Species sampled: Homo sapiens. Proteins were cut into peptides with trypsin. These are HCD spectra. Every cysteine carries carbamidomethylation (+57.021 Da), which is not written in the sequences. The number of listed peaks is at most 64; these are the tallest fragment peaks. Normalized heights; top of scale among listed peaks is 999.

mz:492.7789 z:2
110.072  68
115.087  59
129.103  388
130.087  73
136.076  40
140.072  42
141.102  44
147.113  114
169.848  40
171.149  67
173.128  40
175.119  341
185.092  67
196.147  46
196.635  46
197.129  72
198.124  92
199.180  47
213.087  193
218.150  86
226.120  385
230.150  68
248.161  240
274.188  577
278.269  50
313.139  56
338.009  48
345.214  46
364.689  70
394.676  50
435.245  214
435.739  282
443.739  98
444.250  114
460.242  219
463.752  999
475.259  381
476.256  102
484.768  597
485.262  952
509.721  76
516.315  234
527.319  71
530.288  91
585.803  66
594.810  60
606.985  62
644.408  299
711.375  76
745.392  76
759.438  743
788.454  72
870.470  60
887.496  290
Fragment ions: y1+ = 175.119; a2+ = 198.124; b2+ = 226.120; y2+ = 274.188; y7-H2O++ = 435.245; y7-NH3++ = 435.739; y7++ = 444.250; y4+ = 516.315; y5+ = 644.408; b6+ = 711.375; y6+ = 759.438; y7-NH3+ = 870.470; y7+ = 887.496
Possible identities:
* PQDKLEVR 99%
Mods: none
Calculated mass: 983.5400 Da
Intensity explained: 38%
Cleavages seen: 6 of 7
Protein: Phospholipase B1, membrane-associated (PLB1, Q6P1J6)